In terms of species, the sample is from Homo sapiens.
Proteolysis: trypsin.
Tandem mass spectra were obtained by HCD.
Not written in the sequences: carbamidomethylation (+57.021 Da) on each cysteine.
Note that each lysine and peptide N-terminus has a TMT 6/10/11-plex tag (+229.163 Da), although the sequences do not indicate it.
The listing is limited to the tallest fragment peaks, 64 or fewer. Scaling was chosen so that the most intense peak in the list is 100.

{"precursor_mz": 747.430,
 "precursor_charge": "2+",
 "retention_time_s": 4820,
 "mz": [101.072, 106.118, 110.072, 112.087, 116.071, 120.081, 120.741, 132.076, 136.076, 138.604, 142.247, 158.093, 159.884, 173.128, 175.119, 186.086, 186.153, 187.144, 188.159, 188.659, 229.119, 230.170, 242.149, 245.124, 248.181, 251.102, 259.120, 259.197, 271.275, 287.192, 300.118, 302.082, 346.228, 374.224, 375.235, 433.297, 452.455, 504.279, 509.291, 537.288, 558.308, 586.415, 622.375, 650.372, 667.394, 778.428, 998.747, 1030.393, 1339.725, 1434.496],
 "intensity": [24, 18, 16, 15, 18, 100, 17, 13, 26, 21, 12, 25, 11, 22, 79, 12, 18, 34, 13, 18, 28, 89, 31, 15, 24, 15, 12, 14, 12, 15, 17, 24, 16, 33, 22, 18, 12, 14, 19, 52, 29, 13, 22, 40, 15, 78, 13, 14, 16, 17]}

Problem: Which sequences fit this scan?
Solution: GSYLQLVEISR
Match confidence: almost certain

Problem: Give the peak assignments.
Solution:
- 101.072: imm(Q)
- 112.087: imm(R-NH3)
- 136.076: imm(Y)
- 158.093: y1-NH3
- 175.119: y1
- 230.170: whole tag
- 245.124: y2-NH3
- 259.197: a1
- 287.192: b1
- 346.228: a2
- 374.224: b2
- 375.235: y3
- 504.279: y4
- 509.291: a3
- 537.288: b3
- 622.375: a4
- 650.372: b4
- 778.428: b5

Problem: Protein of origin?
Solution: Alpha-2-HS-glycoprotein (AHSG, P12763, Bos taurus), residues 177 to 187.